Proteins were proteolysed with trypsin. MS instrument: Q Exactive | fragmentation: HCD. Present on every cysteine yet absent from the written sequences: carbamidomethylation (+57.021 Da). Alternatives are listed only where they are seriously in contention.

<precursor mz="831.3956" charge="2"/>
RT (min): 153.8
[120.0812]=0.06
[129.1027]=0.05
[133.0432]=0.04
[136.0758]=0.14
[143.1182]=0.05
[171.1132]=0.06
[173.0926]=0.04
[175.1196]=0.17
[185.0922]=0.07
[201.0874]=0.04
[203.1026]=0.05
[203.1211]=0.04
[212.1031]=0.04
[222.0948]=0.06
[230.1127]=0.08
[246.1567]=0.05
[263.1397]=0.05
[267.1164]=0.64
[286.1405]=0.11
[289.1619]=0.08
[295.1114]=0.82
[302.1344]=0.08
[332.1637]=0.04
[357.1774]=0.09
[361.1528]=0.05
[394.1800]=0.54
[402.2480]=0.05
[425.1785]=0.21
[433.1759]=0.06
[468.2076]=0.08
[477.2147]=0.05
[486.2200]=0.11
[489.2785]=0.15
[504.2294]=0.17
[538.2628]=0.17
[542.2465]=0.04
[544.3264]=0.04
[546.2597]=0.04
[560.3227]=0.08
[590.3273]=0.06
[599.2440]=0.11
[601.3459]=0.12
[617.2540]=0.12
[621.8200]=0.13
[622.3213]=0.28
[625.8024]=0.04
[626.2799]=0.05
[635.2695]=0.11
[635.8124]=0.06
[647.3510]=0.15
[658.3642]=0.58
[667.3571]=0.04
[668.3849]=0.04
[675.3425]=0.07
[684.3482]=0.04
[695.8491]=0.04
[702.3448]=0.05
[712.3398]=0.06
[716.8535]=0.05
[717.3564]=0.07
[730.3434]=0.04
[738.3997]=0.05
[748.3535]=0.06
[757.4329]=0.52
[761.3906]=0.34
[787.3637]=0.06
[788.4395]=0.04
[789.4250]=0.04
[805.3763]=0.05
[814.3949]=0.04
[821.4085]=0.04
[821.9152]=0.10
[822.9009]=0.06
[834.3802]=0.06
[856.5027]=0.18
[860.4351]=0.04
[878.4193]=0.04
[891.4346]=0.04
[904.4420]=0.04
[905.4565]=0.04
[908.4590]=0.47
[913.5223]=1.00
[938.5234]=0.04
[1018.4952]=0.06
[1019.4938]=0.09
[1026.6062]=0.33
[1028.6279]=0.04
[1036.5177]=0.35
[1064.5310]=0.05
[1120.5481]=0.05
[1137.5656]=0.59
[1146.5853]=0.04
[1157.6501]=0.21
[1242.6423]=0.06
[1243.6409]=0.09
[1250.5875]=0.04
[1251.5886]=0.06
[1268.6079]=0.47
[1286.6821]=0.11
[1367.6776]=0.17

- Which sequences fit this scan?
  MYVMTQFNSASLNR 99%

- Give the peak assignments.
  175.1196	y1
289.1619	y2
402.2480	y3
489.2785	y4
647.3510	y6
761.3906	y7
908.4590	y8
1036.5177	y9
1137.5656	y10
1268.6079	y11
1367.6776	y12
684.3482	y12²⁺
295.1114	b2
394.1800	b3
891.4346	y8-NH3
1019.4938	y9-NH3
1120.5481	y10-NH3
1250.5875	y11-H2O
1251.5886	y11-NH3
625.8024	y11-H2O²⁺
675.3425	y12-H2O²⁺
267.1164	a2
212.1031	int TQ-H2O
230.1127	int TQ
263.1397	int YV
332.1637	int VMT
361.1528	int MTQ
120.0812	imm F
136.0758	imm Y

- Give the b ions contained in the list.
  b2 and b3.

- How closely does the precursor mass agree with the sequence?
  The m/z should be 831.3924 in theory, so the error is +3.9 ppm.

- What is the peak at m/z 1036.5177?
  m/z 1036.5177 corresponds to y9, i.e. the last 9 residues (QFNSASLNR), charge 1+.